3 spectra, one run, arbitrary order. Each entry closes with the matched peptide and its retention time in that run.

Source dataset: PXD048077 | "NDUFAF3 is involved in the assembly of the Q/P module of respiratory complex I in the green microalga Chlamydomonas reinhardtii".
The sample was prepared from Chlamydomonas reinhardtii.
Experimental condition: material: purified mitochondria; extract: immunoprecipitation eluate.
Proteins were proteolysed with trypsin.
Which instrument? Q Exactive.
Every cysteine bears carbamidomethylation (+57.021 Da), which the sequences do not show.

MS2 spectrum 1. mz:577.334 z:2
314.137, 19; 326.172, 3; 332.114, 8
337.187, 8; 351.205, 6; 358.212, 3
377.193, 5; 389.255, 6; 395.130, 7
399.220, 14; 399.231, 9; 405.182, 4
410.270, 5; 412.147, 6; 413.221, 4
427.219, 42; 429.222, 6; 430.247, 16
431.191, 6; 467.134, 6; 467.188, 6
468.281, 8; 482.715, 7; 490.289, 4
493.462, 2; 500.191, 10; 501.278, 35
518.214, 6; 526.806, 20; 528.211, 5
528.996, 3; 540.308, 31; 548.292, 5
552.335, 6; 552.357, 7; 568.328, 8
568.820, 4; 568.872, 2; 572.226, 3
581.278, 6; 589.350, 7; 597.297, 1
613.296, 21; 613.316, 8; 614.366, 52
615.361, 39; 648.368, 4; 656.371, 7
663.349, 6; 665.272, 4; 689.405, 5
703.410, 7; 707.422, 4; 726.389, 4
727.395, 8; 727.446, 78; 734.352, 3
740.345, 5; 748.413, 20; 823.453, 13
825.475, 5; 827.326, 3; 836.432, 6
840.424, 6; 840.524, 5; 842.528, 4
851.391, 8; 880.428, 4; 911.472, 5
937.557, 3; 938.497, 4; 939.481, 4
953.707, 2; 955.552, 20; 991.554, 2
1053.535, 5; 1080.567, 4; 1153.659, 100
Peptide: TPDILIATPGR (0.99)
Matched peaks: 430.25 is y4, 501.28 is y5, 614.37 is y6, 727.45 is y7, 840.52 is y8, 955.55 is y9, 526.81 is y10^2, 314.14 is b3, 427.22 is b4, 540.31 is b5, 825.48 is b8, 413.22 is y4-17, 937.56 is y9-18, 568.33 is precursor-18^2, 568.82 is precursor-17^2, 1153.66 is precursor, 326.17 is PDI internal
Recorded at 32.9 min

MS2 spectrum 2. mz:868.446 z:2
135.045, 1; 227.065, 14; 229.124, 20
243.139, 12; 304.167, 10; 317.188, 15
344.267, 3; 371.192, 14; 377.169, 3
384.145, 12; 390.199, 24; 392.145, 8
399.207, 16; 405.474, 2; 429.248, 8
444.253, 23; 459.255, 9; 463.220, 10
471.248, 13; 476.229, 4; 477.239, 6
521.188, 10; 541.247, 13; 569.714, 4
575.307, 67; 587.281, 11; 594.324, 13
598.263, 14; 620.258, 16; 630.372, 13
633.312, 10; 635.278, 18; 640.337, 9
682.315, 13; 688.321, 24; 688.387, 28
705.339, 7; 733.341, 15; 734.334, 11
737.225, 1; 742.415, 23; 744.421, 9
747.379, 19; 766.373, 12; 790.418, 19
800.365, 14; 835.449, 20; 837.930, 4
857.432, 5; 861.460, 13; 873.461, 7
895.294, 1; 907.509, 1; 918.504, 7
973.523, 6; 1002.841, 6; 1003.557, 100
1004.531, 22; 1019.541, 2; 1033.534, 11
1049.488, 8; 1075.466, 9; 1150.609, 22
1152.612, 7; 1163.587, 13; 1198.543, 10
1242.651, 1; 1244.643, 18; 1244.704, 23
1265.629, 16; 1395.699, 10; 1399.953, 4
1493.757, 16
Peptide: IEVEDFPAFIVVDDK (0.99)
Matched peaks: 377.17 is y3, 476.23 is y4, 575.31 is y5, 688.39 is y6, 835.45 is y7, 1003.56 is y9, 1150.61 is y10, 1265.63 is y11, 633.31 is y11^2, 1493.76 is y13, 747.38 is y13^2, 471.25 is b4, 733.34 is b6, 1242.65 is b11-18, 392.15 is EDF internal, 429.25 is PAFI internal
Recorded at 53.0 min

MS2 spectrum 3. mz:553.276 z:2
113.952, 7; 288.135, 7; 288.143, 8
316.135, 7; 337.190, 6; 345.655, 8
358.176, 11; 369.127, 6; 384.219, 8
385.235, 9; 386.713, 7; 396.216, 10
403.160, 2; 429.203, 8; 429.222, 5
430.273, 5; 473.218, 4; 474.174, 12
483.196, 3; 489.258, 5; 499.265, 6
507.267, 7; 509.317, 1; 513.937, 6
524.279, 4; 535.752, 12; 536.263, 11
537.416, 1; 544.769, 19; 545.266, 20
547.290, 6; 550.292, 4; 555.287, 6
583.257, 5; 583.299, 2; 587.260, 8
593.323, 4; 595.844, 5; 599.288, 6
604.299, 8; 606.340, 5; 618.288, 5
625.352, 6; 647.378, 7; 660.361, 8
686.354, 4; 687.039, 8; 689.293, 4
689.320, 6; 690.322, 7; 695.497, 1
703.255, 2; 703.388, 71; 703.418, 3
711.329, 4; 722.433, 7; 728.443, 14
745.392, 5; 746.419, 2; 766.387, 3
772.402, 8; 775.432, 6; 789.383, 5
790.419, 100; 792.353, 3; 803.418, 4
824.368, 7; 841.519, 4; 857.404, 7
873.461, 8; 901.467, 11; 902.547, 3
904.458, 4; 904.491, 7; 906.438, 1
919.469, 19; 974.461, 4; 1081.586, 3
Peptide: WESPVFNAR (0.99)
Matched peaks: 507.27 is y4, 606.34 is y5, 703.39 is y6, 790.42 is y7, 919.47 is y8, 316.14 is b2, 403.16 is b3, 599.29 is b5, 489.26 is y4-18, 686.35 is y6-17, 772.40 is y7-18, 386.71 is y7-18^2, 901.47 is y8-18, 288.14 is a2, 544.77 is precursor-17^2, 545.27 is precursor-17^2 isotope
Probable second peptide in the scan: QCANLQAAIADAEQR (3+), giving 474.17 is b4, 587.26 is b5, 618.29 is y5, 689.32 is y6
Recorded at 30.8 min